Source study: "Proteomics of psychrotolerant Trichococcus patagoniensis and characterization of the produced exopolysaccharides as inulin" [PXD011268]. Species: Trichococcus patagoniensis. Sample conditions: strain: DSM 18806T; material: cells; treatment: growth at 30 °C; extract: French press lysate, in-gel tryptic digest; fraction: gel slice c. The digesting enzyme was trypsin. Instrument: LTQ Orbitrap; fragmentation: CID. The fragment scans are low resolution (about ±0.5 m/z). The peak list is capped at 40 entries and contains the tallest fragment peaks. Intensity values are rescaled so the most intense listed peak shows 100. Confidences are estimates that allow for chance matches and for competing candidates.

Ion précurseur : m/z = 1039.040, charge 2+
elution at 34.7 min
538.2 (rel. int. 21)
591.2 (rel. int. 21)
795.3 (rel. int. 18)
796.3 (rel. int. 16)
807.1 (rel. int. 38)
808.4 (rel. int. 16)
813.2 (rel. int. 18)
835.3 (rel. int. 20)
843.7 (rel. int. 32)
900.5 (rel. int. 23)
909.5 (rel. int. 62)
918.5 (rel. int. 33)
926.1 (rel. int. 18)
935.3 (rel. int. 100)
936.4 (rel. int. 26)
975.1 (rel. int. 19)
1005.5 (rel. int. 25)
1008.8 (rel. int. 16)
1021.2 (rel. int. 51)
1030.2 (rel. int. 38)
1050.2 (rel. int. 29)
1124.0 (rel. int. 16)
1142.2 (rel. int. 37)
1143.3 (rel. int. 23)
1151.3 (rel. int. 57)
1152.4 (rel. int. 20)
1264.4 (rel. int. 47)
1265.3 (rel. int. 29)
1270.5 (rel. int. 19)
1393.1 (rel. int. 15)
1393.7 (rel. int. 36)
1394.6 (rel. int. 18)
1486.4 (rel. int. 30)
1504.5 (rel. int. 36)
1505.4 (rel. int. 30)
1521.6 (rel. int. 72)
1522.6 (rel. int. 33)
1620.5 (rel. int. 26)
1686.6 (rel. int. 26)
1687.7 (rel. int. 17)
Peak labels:
| m/z | ion |
|---|---|
| 591.2 | y5 |
| 807.1 | y7 +SE |
| 935.3 | y8 +K |
| 1050.2 | y9 +D |
| 1151.3 | y10 +T |
| 1264.4 | y11 +L |
| 1521.6 | y13 +QE |
| 1620.5 | y14 +V |
| 918.5 | y16(2+) +NT |
| 975.1 | y17(2+) +I |
| 813.2 | b8 |
| 926.1 | b9 +L |
| 1270.5 | b12 +TDK |
| 1486.4 | b14 +SE |
| 1686.6 | b16 +AE |
| 843.7 | b16(2+) |
| 1504.5 | y13-NH3 |
| 538.2 | b6-H2O |
| 1030.2 | precursor-H2O(2+) |
| 936.4 | y8 iso1 |
| 1152.4 | y10 iso1 |
| 1265.3 | y11 iso1 |
| 1505.4 | y13-NH3 iso1 |
| 1522.6 | y13 iso1 |
| 1687.7 | b16 iso1 |
Best candidate: AGINTVQELTDKSEAEMIK (probable, 90%)
Chemical formula: C87H149N23O33S
Calculated monoisotopic mass: 2076.0409 Da
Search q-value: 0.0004
Protein's organism: Trichococcus patagoniensis
Measured neutral mass: 2076.065 Da